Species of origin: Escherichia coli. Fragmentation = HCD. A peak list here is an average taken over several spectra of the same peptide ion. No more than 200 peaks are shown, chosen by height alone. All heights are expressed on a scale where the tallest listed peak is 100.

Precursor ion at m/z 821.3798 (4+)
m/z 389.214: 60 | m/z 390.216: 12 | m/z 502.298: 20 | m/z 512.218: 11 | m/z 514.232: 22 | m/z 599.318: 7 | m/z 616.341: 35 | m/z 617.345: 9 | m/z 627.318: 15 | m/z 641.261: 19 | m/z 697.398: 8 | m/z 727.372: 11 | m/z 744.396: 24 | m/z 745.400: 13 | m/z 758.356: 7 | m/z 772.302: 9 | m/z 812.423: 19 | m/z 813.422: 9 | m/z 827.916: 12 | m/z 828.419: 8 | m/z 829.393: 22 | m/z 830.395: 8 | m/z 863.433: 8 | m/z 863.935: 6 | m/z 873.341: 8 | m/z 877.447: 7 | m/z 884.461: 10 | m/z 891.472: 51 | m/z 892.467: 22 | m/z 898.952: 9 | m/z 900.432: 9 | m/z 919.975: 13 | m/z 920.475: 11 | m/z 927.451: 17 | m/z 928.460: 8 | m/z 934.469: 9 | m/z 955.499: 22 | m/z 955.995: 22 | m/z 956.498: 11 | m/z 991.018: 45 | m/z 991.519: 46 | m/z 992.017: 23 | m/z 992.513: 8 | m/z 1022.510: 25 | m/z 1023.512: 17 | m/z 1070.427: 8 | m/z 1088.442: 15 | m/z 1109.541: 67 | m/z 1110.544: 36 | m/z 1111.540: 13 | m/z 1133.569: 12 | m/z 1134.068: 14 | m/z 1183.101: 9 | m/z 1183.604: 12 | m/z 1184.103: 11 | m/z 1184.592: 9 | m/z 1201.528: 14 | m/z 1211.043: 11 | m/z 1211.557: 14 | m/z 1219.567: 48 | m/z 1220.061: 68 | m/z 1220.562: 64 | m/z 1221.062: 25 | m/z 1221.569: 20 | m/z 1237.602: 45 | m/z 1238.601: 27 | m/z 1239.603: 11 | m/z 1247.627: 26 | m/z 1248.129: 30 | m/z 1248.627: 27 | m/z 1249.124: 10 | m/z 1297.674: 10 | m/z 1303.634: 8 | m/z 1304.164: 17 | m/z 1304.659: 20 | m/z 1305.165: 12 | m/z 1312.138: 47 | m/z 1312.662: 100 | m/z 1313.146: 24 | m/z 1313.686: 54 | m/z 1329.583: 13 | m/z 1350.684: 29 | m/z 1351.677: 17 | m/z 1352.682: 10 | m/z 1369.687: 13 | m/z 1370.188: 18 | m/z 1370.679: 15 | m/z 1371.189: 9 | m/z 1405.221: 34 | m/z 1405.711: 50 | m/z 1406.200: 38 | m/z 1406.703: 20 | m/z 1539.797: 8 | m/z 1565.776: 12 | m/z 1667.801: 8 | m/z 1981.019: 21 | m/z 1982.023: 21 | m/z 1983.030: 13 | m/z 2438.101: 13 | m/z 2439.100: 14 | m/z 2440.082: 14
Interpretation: PMGVEIMAPPGM[Oxidation]EEMTSQLQSMFQNLGGQK
How sure: 0.50
Next best: PMGVEIMAPPGMEEM[Oxidation]TSQLQSMFQNLGGQK (confidence 0.40)
Too few site-determining ions to place the modification firmly.
Protein: ATP-dependent protease ATPase subunit HslU (hslU, P0A6H5)
Location: 181-210
Assigned peaks (first sequence): 389.214 y4; 390.216 y4 M+1; 502.298 y5; 514.232 b5; 599.318 y6-NH3; 616.341 y6; 617.345 y6 M+1; 627.318 b6; 727.372 y7-NH3; 744.396 y7; 745.400 y7 M+1; 758.356 b7; 829.393 b8; 830.395 b8 M+1; 891.472 y8; 892.467 y8 M+1; 1022.510 y9; 1023.512 y9 M+1; 1109.541 y10; 1110.544 y10 M+1; 1111.540 y10 M+2; 1237.602 y11; 1238.601 y11 M+1; 1239.603 y11 M+2; 1350.684 y12; 1351.677 y12 M+1; 1352.682 y12 M+2; 1565.776 y14